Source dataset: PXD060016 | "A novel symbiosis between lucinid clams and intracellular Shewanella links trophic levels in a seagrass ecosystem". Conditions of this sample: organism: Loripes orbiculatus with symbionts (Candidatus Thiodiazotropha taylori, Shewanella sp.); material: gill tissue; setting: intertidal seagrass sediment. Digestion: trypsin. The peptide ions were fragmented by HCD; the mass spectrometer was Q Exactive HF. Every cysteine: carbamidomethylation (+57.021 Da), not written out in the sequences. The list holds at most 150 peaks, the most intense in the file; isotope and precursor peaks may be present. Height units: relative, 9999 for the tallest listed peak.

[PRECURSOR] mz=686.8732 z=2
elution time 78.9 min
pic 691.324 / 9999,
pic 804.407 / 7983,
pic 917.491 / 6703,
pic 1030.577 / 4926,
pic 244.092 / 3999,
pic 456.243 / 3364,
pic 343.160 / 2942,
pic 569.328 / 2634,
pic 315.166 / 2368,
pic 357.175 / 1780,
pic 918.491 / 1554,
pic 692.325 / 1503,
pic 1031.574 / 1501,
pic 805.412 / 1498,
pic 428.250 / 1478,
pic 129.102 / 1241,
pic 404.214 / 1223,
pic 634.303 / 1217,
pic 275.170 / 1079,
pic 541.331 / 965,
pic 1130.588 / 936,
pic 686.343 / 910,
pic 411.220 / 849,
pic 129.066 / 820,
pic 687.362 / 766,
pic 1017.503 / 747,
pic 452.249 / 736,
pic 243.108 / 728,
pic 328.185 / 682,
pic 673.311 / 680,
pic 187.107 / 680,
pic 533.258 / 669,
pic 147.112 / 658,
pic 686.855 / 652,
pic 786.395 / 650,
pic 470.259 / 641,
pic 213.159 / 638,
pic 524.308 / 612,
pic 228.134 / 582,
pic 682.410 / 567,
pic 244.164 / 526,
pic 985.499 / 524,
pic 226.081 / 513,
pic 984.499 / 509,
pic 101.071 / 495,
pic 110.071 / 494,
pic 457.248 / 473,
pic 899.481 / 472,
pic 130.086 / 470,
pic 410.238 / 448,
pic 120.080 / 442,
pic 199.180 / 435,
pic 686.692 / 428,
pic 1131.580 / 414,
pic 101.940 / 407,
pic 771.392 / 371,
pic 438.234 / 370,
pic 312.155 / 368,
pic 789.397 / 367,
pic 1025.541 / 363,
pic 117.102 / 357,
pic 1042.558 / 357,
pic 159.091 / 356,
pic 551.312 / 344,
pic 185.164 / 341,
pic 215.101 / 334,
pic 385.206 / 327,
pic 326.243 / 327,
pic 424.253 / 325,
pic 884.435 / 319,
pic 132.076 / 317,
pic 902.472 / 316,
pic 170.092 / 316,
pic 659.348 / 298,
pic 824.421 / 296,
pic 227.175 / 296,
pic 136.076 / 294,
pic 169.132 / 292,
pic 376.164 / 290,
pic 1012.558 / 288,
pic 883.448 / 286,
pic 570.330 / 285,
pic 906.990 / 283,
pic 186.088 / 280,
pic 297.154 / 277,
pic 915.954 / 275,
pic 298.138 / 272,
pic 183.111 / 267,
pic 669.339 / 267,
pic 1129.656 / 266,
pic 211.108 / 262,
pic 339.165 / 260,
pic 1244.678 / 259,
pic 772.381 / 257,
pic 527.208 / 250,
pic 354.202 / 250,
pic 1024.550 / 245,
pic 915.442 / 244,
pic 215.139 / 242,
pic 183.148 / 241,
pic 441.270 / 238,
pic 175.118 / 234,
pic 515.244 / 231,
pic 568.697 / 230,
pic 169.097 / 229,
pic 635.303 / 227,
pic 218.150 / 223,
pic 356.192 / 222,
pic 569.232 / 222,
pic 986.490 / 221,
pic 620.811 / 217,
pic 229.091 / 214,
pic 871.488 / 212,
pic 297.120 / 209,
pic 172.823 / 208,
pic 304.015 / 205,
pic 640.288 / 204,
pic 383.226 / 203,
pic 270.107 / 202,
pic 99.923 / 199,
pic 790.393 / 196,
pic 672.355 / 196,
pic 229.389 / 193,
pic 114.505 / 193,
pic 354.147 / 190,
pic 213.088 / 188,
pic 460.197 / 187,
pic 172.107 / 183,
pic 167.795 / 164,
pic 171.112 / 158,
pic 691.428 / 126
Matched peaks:
101.071  a2
129.066  b2
129.102  y1-H2O
130.086  y1-NH3
147.112  y1
171.112  LG internal
185.164  VL-CO internal
187.107  DV-CO internal
199.180  LI-CO internal
213.159  VL internal
215.101  DV internal
218.150  y2
226.081  b3-H2O
227.175  LI internal
244.092  b3
275.170  y3
315.166  a4
326.243  VLI internal
328.185  DVL internal
343.160  b4
404.214  y4
428.250  a5
438.234  b5-H2O
441.270  DVLI internal
456.243  b5
457.248  b5 isotope
515.244  y5-H2O
533.258  y5
541.331  a6
551.312  b6-H2O
569.328  b6
570.330  b6 isotope
634.303  y6
635.303  y6 isotope
673.311  y7-H2O
682.410  b7
691.324  y7
692.325  y7 isotope
786.395  y8-H2O
804.407  y8
805.412  y8 isotope
899.481  y9-H2O
917.491  y9
918.491  y9 isotope
1012.558  y10-H2O
1030.577  y10
1031.574  y10 isotope
1129.656  y11
1244.678  y12
Sequence: GADVLILGTEEGAK (very high)
Modified residues: none
Formula: C59H101N15O22
Mass error: +5.3 ppm
Share of listed intensity explained: 71%
Bonds covered: 12 of 13
From protein: Ribose-5-phosphate isomerase A (rpiA, A0A9E4U0Q5)
Location: 201-214
Measured neutral mass: 1371.732 Da